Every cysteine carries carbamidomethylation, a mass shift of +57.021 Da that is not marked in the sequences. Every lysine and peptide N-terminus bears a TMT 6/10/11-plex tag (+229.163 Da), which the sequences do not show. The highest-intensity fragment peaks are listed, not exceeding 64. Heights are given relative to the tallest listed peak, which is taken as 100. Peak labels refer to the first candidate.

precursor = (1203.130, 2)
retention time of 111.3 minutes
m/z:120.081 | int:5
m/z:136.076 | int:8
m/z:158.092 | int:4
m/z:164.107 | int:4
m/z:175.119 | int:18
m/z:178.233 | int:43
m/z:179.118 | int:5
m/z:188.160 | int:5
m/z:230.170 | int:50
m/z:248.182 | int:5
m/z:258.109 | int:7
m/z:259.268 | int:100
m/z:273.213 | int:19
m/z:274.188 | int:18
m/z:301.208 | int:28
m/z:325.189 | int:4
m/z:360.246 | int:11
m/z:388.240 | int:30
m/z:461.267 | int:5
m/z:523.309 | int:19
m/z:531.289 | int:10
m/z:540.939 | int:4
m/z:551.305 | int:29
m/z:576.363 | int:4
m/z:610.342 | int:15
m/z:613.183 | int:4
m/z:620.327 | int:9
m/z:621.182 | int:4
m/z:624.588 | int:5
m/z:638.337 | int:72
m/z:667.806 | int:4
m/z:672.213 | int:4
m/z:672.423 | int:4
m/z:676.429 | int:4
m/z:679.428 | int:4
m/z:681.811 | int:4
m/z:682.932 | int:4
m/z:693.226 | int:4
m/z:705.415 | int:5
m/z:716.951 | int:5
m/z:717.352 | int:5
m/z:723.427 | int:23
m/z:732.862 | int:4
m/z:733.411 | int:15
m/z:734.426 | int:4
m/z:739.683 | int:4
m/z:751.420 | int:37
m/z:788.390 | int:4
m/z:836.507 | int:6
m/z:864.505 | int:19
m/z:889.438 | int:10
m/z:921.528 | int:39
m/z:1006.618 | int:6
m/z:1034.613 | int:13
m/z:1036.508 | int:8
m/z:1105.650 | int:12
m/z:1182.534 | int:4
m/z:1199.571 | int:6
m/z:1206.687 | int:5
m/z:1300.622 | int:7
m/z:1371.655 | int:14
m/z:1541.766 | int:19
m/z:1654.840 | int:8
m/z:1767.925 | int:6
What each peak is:
120.081 immonium F
136.076 immonium Y
158.092 y1-17
175.119 y1
230.170 whole tag
258.109 EQ internal
273.213 a1
274.188 y2
301.208 b1
360.246 a2
388.240 b2
523.309 a3
531.289 y4
551.305 b3
610.342 a4
620.327 b4-18
638.337 b4
717.352 y6
723.427 a5
733.411 b5-18
751.420 b5
788.390 y7
836.507 a6
864.505 b6
889.438 y8
921.528 b7
1006.618 a8
1034.613 b8
1036.508 y9
1105.650 b9
1182.534 y10-17
1199.571 y10
1206.687 b10
1300.622 y11
1371.655 y12
1541.766 y14
1654.840 y15
1767.925 y16
Leading candidate: ASYSLLGLATYFTAGEQEVR (high, 99%)
PTMs: only the fixed ones; Monoisotopic mass: 2404.2477 Da; Intensity explained: 71%; Bonds covered: 17 of 19; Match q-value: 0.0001; Order not shown by the fragments: G15-E16, Q17-E18

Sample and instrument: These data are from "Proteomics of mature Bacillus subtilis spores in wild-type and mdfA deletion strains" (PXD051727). The sample comes from Bacillus subtilis PY79. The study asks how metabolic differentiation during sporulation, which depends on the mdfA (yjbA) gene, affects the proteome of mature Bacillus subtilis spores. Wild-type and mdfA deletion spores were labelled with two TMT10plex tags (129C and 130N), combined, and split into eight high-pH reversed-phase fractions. Sample conditions: strain: PY79; material: mature spores; extract: high pH reversed-phase peptide fraction; fraction: 6. Proteolysis was carried out with trypsin. Recorded on Orbitrap Fusion.